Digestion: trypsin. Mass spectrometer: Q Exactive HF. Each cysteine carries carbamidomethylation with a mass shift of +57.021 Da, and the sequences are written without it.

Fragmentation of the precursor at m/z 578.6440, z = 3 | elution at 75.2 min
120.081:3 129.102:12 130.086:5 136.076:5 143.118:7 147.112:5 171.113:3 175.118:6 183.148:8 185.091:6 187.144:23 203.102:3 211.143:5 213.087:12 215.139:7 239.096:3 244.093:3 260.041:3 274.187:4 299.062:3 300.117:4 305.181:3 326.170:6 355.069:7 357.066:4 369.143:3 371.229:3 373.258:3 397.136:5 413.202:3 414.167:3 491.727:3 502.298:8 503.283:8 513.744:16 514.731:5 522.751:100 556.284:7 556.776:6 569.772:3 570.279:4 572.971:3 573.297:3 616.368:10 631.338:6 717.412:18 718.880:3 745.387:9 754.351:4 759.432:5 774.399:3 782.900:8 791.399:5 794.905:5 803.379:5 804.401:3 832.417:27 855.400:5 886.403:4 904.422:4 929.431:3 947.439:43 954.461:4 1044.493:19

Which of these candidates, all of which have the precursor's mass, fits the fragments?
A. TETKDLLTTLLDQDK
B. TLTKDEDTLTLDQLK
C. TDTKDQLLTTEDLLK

Option B, TLTKDEDTLTLDQLK. The counts of b and y ions that match are 1 for A, 7 for B and 3 for C.

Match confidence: 0.99
Peaks accounted for: 147.11 -> y(1), 503.28 -> y(4), 616.37 -> y(5), 717.41 -> y(6), 215.14 -> b(2), 803.38 -> b(7), 904.42 -> b(8), 129.10 -> y(1)-H2O, 130.09 -> y(1)-NH3, 371.23 -> y(3)-NH3, 187.14 -> a(2), 572.97 -> precursor-NH3+++